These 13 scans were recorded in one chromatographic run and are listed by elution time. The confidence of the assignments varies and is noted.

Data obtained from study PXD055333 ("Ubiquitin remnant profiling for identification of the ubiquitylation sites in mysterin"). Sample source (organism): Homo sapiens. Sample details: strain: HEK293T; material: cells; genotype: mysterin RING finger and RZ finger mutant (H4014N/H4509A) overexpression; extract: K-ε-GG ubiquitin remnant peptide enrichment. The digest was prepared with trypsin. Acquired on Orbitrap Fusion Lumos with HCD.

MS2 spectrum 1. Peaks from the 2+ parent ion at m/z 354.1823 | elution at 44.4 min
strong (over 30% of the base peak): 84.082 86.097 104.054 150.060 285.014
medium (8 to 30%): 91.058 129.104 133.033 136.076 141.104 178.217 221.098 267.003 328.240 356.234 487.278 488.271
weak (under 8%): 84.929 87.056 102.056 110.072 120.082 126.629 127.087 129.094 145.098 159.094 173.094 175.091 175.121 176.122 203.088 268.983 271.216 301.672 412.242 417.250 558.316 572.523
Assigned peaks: no ion series assigned
Best candidate: unassigned

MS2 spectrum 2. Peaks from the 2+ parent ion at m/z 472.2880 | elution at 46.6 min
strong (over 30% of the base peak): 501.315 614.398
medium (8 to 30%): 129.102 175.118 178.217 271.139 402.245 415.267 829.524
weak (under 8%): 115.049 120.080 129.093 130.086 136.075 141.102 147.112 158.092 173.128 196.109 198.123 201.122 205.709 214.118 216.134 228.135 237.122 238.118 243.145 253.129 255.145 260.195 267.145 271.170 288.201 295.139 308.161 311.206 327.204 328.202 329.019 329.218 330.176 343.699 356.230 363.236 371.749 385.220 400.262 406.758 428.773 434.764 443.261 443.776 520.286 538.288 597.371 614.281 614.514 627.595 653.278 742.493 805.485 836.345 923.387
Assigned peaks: no ion series assigned
Best candidate: not identified

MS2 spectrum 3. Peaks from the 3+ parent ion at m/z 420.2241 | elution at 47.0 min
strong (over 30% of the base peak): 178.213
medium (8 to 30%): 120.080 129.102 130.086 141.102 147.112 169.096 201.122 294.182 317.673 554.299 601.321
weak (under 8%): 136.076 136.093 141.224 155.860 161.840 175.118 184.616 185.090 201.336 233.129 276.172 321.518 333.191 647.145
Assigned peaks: no ion series assigned
Best candidate: no confident match

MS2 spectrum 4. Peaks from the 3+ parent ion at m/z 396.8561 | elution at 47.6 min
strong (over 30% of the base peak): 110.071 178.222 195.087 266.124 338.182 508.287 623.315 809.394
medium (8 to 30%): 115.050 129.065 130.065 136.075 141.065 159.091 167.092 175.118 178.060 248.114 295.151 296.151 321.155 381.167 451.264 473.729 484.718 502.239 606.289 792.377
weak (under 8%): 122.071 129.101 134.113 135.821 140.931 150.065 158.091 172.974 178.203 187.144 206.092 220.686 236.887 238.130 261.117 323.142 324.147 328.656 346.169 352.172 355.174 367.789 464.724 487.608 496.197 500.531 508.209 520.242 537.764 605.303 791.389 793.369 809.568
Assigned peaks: no ion series assigned
Best candidate: no peptide assigned

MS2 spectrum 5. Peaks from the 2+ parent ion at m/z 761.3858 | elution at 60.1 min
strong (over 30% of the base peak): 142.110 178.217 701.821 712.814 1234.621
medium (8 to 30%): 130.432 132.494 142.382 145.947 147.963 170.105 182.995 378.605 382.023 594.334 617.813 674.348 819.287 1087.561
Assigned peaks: no ion series assigned
Best candidate: unidentified

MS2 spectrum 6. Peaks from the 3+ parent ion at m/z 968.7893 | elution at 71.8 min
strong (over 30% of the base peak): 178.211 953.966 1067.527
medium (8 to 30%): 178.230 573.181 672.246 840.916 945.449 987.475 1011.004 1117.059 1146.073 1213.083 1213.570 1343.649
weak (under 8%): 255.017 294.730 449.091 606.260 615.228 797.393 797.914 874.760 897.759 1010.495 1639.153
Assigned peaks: no ion series assigned
Best candidate: no peptide assigned

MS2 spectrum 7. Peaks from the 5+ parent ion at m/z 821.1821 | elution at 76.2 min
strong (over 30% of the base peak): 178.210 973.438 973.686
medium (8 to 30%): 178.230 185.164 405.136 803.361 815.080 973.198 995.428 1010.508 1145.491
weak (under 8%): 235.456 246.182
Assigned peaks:
y2 +VK: 246.18
y8: 995.43
y13++: 803.36
a2: 185.16
Best candidate: VIPDFVC[Carbamidomethyl]QGGDITK[GG]HDGTGGQSIYGDKFEDENFDVK [tentative]; VIPDFVC[Carbamidomethyl]QGGDITKHDGTGGQSIYGDK[GG]FEDENFDVK [doubtful]
The fragments leave the site open.

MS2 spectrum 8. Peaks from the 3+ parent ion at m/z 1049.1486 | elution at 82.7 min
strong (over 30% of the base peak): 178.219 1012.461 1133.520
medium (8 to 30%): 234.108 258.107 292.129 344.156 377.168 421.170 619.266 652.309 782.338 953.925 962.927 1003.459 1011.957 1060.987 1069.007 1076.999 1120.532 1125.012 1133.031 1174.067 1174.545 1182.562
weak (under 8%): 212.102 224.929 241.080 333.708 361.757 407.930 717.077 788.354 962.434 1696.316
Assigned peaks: no ion series assigned
Best candidate: no reliable match

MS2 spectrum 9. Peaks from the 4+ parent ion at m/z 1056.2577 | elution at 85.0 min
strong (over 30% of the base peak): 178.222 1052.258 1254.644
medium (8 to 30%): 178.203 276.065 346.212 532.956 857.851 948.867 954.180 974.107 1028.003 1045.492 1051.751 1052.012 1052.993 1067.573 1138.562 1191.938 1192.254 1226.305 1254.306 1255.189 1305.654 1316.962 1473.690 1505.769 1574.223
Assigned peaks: no ion series assigned
Best candidate: unidentified

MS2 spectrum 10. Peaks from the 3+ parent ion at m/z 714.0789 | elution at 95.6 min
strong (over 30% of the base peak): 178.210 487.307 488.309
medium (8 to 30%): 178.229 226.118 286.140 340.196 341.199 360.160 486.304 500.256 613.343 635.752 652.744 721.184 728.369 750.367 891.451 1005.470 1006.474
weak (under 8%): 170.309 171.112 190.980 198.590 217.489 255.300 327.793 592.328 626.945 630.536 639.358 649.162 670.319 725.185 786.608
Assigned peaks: no ion series assigned
Best candidate: none found
Seems to contain ions of: GLDVPQVSLIINYDLPNNR (3+), giving b2 171.11, b3 286.14, y4 500.26, y5 613.34, y6 728.37, y8 1005.47

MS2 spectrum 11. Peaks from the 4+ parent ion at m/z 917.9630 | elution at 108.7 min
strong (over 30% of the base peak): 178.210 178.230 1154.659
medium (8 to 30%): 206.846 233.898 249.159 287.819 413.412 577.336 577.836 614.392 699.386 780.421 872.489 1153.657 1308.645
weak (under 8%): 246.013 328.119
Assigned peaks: no ion series assigned
Best candidate: no reliable match

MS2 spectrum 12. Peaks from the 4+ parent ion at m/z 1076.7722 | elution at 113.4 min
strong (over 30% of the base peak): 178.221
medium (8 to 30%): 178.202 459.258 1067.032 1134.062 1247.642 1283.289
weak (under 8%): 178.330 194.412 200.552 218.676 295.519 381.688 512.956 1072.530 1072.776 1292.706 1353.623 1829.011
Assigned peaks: no ion series assigned
Best candidate: none found

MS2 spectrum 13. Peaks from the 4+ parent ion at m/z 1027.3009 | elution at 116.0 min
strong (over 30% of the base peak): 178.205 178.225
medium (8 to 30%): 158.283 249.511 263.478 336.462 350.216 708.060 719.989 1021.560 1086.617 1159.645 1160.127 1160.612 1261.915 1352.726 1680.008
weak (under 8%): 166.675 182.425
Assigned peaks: no ion series assigned
Best candidate: unidentified